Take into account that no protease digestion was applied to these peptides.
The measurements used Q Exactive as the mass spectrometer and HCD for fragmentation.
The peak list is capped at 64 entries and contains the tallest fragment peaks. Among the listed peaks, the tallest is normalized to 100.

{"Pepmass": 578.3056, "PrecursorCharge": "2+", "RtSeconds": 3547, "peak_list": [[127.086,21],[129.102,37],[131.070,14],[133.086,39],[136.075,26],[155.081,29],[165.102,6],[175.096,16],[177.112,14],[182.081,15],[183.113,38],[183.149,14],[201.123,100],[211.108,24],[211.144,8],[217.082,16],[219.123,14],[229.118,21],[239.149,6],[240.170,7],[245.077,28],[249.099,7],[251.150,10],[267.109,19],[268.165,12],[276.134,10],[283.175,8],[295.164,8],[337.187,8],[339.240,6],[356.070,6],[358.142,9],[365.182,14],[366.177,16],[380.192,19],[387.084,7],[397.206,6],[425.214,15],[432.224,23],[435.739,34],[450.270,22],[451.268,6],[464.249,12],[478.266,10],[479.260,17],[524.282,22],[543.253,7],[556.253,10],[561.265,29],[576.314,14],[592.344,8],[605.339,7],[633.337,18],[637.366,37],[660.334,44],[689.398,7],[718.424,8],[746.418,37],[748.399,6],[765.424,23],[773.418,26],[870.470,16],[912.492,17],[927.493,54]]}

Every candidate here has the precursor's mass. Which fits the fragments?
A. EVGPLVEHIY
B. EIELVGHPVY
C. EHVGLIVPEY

A
A count of matched b and y ions gives 11 for A, 1 for B and 3 for C.

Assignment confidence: confident, 99%
What each peak is: imm. Y = 136.075 | y1 = 182.081 | a2 = 201.123 | b2-H2O = 211.108 | b2 = 229.118 | internal GPL = 268.165 | y2 = 295.164 | b4-H2O = 365.182 | internal VEH = 366.177 | internal EHI = 380.192 | y3 = 432.224 | y7^2 = 435.739 | y8^2 = 464.249 | b5-H2O = 478.266 | internal LVEH = 479.260 | y4-H2O = 543.253 | y4 = 561.265 | internal PLVEH = 576.314 | y5 = 660.334 | internal PLVEHI = 689.398 | y6 = 773.418 | y7 = 870.470 | y8 = 927.493